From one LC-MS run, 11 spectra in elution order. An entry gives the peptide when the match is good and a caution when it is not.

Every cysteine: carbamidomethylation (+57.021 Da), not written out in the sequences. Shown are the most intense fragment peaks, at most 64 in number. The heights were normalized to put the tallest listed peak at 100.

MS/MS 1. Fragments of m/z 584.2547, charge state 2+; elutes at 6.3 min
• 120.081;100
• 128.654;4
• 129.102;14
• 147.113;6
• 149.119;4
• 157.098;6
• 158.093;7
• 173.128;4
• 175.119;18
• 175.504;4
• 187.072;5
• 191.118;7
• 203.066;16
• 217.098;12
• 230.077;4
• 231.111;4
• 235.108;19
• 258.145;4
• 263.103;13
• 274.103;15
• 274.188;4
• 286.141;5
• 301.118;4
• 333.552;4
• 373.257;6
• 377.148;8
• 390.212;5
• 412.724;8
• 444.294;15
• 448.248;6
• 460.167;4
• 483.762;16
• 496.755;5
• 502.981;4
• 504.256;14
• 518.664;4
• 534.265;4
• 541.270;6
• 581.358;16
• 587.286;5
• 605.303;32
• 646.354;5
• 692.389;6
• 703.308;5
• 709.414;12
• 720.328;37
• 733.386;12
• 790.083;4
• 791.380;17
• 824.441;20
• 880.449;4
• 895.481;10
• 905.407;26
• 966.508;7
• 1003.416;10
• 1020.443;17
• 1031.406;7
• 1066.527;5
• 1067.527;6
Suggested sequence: unknown

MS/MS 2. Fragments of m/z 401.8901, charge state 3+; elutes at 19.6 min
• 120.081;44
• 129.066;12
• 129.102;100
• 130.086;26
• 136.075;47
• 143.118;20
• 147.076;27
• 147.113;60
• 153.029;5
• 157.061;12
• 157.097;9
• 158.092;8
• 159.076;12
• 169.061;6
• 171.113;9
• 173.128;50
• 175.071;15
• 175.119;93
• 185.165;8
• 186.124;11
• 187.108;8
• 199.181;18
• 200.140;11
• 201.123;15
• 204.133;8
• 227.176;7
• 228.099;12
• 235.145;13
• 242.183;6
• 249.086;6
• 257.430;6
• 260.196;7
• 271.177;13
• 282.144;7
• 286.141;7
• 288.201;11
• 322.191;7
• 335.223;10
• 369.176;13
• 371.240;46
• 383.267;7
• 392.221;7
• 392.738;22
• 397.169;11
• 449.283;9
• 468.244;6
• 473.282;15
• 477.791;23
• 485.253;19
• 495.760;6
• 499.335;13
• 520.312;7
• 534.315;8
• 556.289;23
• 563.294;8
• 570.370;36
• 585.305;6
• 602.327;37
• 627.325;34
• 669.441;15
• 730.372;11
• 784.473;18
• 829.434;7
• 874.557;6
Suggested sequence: M(+15.99)TGIDVAKPVR with an M+1 precursor (0.99)
PTMs: oxidation on M1 | Calculated monoisotopic mass: 1201.6489 Da | Bonds covered: 8 of 10 | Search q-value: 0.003 | Order not shown by the fragments: M1-T2, P9-V10
Ions assigned: [(158.092, "y1-17"), (175.119, "y1"), (186.124, "y3(2+)"), (286.141, "GID internal"), (335.223, "y6(2+)"), (371.240, "y3"), (392.738, "y7(2+)"), (449.283, "y8(2+)"), (477.791, "y9(2+)"), (499.335, "y4"), (570.370, "y5"), (669.441, "y6"), (784.473, "y7")]

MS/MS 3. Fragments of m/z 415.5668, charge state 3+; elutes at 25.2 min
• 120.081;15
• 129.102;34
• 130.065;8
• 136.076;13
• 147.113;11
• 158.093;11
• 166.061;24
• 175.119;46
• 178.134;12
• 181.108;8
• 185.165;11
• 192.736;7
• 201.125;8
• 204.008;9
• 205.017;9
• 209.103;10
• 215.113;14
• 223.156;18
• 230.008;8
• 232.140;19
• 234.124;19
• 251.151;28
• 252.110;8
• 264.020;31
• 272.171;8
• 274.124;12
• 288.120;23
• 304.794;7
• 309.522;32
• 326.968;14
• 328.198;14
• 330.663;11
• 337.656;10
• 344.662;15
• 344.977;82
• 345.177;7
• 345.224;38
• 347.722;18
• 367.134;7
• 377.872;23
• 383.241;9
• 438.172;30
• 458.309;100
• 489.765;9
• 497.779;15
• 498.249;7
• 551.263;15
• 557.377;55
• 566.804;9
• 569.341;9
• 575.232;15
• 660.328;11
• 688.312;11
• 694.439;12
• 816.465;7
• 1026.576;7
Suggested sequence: LHNDAHVILGR (0.99)
PTMs: none | Calculated monoisotopic mass: 1243.6786 Da | Bonds covered: 9 of 10 | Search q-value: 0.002 | Termini: one end was not made by the enzyme | Order not shown by the fragments: N3-D4
Ions assigned: [(158.093, "y1-17"), (175.119, "y1"), (181.108, "AH-28 internal"), (209.103, "AH internal"), (215.113, "y2-17"), (223.156, "a2"), (232.140, "y2"), (251.151, "b2"), (252.110, "HN internal"), (328.198, "y3-17"), (344.662, "b6(2+)"), (345.224, "y3"), (347.722, "y6(2+)"), (367.134, "HND internal"), (377.872, "y10(3+)"), (383.241, "y7(2+)"), (438.172, "HNDA internal"), (458.309, "y4"), (497.779, "y9(2+)"), (551.263, "b5"), (557.377, "y5"), (688.312, "b6"), (694.439, "y6")]

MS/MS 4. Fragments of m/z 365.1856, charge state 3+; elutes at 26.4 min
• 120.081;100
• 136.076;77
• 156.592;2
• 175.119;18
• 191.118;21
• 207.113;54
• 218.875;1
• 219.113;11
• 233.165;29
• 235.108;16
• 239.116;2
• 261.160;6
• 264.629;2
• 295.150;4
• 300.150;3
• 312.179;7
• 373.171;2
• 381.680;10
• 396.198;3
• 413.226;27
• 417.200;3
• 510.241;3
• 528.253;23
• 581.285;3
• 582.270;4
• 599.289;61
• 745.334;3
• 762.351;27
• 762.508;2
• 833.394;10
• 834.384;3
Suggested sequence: LFAYADTHR (0.75)
Ions assigned: [(120.081, "F immonium"), (136.076, "Y immonium"), (156.592, "y2(2+)"), (175.119, "y1"), (191.118, "FA-28 internal"), (207.113, "y3(2+)"), (219.113, "FA internal"), (233.165, "a2"), (235.108, "AY internal"), (239.116, "TH internal"), (261.160, "b2"), (264.629, "y4(2+)"), (295.150, "y2-17"), (300.150, "y5(2+)"), (312.179, "y2"), (373.171, "y6-17(2+)"), (381.680, "y6(2+)"), (396.198, "y3-17"), (413.226, "y3"), (417.200, "y7(2+)"), (510.241, "y4-18"), (528.253, "y4"), (581.285, "y5-18"), (582.270, "y5-17"), (599.289, "y5"), (745.334, "y6-17"), (762.351, "y6"), (833.394, "y7")]

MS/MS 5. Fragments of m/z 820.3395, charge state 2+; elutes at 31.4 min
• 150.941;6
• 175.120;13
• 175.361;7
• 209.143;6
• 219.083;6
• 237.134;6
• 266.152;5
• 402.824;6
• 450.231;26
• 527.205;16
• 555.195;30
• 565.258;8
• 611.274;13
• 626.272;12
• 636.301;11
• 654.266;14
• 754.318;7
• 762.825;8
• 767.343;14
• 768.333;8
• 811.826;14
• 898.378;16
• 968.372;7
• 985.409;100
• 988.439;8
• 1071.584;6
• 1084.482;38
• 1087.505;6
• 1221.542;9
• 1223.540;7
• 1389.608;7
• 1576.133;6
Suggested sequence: DMGNHVSMMADSTSR with an M+1 precursor (0.99)
PTMs: none | Calculated monoisotopic mass: 1637.6596 Da | Bonds covered: 9 of 14 | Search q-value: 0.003 | Order not shown by the fragments: D1-N4, S12-S14
Ions assigned: [(175.120, "y1"), (209.143, "HV-28 internal"), (219.083, "a2"), (237.134, "HV internal"), (450.231, "y4"), (527.205, "a5"), (555.195, "b5"), (565.258, "y5"), (611.274, "y11(2+)"), (626.272, "a6"), (636.301, "y6"), (654.266, "b6"), (767.343, "y7"), (898.378, "y8"), (968.372, "y9-17"), (985.409, "y9"), (1084.482, "y10"), (1221.542, "y11")]

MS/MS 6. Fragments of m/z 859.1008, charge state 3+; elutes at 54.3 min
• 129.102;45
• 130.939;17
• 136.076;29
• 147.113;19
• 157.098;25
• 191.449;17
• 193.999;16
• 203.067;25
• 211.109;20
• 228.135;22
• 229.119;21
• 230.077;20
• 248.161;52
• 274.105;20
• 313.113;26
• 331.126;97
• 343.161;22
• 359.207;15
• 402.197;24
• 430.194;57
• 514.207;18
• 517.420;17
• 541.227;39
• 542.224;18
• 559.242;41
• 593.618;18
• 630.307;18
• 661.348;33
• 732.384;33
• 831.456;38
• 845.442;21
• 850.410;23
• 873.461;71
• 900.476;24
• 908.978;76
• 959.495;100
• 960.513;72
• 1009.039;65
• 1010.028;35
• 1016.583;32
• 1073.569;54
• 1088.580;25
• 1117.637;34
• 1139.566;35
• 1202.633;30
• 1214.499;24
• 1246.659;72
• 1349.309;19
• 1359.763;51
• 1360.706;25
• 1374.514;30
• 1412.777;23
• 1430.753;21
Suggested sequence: SDAGVEVVAGGSNAIETGKVAGNLETK with an M+2 precursor (0.60); else SDAGVEVVAGGSN(+0.98)AIETGKVAGNLETK with an M+1 precursor (0.25)
The 1 Da shift has two readings: isotope or deamidation.
Ions assigned for the leading candidate: [(129.102, "y1-18"), (147.113, "y1"), (157.098, "GV internal"), (203.067, "b2"), (211.109, "VE-18 internal"), (228.135, "NL internal"), (229.119, "VE internal"), (248.161, "y2"), (274.105, "b3"), (313.113, "b4-18"), (331.126, "b4"), (343.161, "DAGV internal"), (402.197, "a5"), (430.194, "b5"), (541.227, "b6-18"), (559.242, "b6"), (661.348, "y6"), (732.384, "y7"), (831.456, "y8"), (873.461, "y18(2+)"), (900.476, "y19-17(2+)"), (908.978, "y19(2+)"), (1016.583, "y10"), (1117.637, "y11"), (1246.659, "y12"), (1359.763, "y13"), (1412.777, "y14-18")]

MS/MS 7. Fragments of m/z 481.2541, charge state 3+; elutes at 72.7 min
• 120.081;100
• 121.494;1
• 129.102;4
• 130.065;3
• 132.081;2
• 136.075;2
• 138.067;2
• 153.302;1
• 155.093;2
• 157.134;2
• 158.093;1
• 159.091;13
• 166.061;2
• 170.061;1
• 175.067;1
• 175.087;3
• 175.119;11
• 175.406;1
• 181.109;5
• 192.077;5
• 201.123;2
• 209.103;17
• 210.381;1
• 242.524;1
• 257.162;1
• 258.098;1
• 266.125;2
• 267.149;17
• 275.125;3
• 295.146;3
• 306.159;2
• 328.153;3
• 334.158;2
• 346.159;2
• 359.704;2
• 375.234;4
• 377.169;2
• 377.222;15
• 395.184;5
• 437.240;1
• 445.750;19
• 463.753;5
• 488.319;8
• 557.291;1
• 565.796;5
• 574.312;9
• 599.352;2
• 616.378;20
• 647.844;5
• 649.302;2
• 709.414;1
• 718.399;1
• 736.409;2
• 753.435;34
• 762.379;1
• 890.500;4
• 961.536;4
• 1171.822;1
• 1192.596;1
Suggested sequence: FFWAHHQLTVR (0.99)
PTMs: none | Calculated monoisotopic mass: 1440.7415 Da | Bonds covered: 9 of 10 | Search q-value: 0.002 | Termini: one end was not made by the enzyme | Order not shown by the fragments: T9-V10
Ions assigned: [(120.081, "F immonium"), (158.093, "y1-17"), (159.091, "W immonium"), (175.119, "y1"), (181.109, "AH-28 internal"), (201.123, "TV internal"), (209.103, "AH internal"), (257.162, "y2-17"), (266.125, "HQ internal"), (267.149, "a2"), (275.125, "HH internal"), (295.146, "b2"), (306.159, "FW-28 internal"), (334.158, "FW internal"), (346.159, "AHH internal"), (375.234, "y3"), (377.222, "y6(2+)"), (395.184, "WAH internal"), (437.240, "y7-17(2+)"), (445.750, "y7(2+)"), (488.319, "y4"), (565.796, "y9-17(2+)"), (574.312, "y9(2+)"), (599.352, "y5-17"), (616.378, "y5"), (647.844, "y10(2+)"), (736.409, "y6-17"), (753.435, "y6"), (890.500, "y7"), (961.536, "y8")]

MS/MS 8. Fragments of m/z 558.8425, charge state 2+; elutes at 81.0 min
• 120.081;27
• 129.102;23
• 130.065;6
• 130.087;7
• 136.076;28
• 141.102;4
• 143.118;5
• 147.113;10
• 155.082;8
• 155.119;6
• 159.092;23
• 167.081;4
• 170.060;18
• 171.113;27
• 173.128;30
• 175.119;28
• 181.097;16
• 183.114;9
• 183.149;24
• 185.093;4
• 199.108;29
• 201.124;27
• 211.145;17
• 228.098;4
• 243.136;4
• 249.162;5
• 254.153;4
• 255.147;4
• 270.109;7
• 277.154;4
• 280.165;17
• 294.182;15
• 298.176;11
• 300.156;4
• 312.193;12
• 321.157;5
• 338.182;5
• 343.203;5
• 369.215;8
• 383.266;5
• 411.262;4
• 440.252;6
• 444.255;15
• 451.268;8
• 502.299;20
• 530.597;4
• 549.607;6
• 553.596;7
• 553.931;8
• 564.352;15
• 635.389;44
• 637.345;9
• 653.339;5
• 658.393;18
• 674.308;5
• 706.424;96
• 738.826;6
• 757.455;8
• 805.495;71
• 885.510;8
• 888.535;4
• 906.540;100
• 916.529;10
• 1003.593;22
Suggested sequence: none found

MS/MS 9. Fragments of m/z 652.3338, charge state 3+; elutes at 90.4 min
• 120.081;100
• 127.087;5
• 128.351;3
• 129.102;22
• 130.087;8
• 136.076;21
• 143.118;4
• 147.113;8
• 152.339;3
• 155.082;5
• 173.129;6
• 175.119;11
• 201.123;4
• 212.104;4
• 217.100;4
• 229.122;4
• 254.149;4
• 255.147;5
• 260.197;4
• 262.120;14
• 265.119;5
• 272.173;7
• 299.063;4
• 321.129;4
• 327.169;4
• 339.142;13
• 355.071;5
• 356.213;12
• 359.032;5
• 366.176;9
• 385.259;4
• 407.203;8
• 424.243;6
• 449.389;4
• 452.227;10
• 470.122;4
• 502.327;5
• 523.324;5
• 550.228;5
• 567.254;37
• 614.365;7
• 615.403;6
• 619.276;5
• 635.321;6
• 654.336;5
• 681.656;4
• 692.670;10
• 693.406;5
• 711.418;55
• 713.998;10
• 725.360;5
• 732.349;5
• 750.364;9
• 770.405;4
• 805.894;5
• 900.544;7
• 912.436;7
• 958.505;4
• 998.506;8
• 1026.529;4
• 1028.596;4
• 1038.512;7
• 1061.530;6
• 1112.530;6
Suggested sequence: GPGVLVCSIDNMPTQLPR with an M+1 precursor (0.98)
PTMs: only the fixed ones | Calculated monoisotopic mass: 1952.9812 Da | Bonds covered: 10 of 17 | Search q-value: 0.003 | Order not shown by the fragments: G1-P2, V4-V6, C7-D10, T14-Q15
Ions assigned: [(127.087, "a2"), (155.082, "b2"), (175.119, "y1"), (212.104, "b3"), (254.149, "PGV internal"), (255.147, "y2-17"), (272.173, "y2"), (327.169, "PTQ internal"), (356.213, "y6(2+)"), (385.259, "y3"), (523.324, "b6"), (614.365, "y5"), (693.406, "y6-18"), (711.418, "y6"), (998.506, "b10"), (1112.530, "b11")]

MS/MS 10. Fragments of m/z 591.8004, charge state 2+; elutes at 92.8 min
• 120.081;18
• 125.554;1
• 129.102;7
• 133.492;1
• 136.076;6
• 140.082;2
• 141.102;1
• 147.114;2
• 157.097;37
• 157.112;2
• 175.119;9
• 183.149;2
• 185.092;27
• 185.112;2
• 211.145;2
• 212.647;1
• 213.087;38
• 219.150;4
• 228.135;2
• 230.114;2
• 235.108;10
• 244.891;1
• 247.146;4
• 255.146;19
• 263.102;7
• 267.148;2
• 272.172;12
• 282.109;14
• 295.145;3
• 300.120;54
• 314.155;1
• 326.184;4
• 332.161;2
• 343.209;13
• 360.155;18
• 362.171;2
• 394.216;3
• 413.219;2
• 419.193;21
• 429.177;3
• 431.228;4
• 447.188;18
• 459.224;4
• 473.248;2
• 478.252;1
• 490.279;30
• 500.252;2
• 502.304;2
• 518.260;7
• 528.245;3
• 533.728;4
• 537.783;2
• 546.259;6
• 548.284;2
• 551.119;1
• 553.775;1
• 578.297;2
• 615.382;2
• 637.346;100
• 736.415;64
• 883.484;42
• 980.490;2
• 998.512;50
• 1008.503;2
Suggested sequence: AP(+15.99)DFVFFAPR (0.60)
Ions assigned: [(120.081, "F immonium"), (157.097, "a2"), (175.119, "y1"), (185.092, "b2"), (219.150, "FV-28 internal"), (235.108, "DF-28 internal"), (247.146, "FV internal"), (255.146, "y2-17"), (263.102, "DF internal"), (267.148, "FF-28 internal"), (272.172, "y2"), (282.109, "b3-18"), (295.145, "FF internal"), (300.120, "b3"), (326.184, "y3-17"), (343.209, "y3"), (362.171, "DFV internal"), (394.216, "FVF internal"), (419.193, "a4"), (429.177, "b4-18"), (447.188, "b4"), (473.248, "y4-17"), (490.279, "y4"), (518.260, "a5"), (528.245, "b5-18"), (546.259, "b5"), (637.346, "y5"), (736.415, "y6"), (883.484, "y7"), (998.512, "y8")]

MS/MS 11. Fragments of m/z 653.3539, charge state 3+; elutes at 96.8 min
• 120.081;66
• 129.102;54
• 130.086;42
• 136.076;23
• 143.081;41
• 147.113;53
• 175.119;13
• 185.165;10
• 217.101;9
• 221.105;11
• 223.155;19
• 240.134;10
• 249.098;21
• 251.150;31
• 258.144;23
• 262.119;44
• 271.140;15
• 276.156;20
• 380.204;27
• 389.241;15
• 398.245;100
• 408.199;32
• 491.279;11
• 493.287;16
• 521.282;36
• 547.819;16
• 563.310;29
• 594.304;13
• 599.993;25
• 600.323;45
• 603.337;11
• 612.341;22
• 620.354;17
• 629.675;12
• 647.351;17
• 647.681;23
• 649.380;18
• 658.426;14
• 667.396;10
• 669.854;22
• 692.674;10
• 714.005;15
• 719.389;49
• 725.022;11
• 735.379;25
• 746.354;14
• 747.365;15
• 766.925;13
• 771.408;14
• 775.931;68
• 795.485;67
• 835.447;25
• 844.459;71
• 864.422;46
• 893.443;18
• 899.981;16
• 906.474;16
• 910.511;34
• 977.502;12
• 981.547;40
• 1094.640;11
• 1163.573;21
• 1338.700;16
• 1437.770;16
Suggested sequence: QHQENVKLQAE(+14.02)IHELK (0.25)
Ions assigned: [(129.102, "y1-18"), (130.086, "y1-17"), (147.113, "y1"), (249.098, "b2-17"), (262.119, "b4(2+)"), (389.241, "y3"), (491.279, "y8(2+)"), (547.819, "y9(2+)"), (603.337, "y10-17(2+)"), (647.351, "parent-18(3+)"), (647.681, "parent-17(3+)"), (864.422, "b7"), (906.474, "b15(2+)"), (977.502, "b8"), (981.547, "y8"), (1094.640, "y9")]

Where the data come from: Proteins were cut into peptides with trypsin. The experiment used Q Exactive HF as its mass spectrometer.